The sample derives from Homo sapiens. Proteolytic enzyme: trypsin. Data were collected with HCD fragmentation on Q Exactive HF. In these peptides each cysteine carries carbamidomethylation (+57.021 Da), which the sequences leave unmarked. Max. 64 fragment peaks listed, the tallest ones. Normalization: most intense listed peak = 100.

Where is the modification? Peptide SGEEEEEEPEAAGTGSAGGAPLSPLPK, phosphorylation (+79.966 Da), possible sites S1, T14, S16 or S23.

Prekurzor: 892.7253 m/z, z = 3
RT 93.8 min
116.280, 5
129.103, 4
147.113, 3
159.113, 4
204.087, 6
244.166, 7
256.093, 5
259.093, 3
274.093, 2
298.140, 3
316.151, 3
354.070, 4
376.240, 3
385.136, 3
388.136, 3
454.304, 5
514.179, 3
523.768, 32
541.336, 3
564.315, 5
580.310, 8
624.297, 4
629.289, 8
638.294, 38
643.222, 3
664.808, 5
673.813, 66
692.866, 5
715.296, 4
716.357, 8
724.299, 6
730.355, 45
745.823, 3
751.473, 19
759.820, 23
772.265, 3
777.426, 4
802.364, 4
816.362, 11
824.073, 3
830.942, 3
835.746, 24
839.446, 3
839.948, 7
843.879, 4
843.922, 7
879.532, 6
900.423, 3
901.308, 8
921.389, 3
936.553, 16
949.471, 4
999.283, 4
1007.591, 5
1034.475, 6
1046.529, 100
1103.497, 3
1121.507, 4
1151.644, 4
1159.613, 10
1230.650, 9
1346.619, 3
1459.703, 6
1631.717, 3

b3 at 354.070, y19^2 at 839.446 and b8 at 999.283: consistent with S1, not with T14. The modification must be on S1, not on S16, to fit b3 at 354.070, b8 at 999.283 and y13 at 1151.644. y7 at 751.473, y9 at 879.532 and y10 at 936.553 will fit S1 but will not fit S23. The location is S1: S[Phospho]GEEEEEEPEAAGTGSAGGAPLSPLPK.

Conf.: high
Interpreted peaks: 147.113 y1, 244.166 y2, 454.304 y4, 541.336 y5, 751.473 y7, 376.240 y7^2, 879.532 y9, 936.553 y10, 1007.591 y11, 1151.644 y13, 839.446 y19^2, 354.070 b3, 999.283 b8, 129.103 y1-18, 256.093 b3-98, 385.136 b4-98, 514.179 b5-98, 643.222 b6-98, 772.265 b7-98, 901.308 b8-98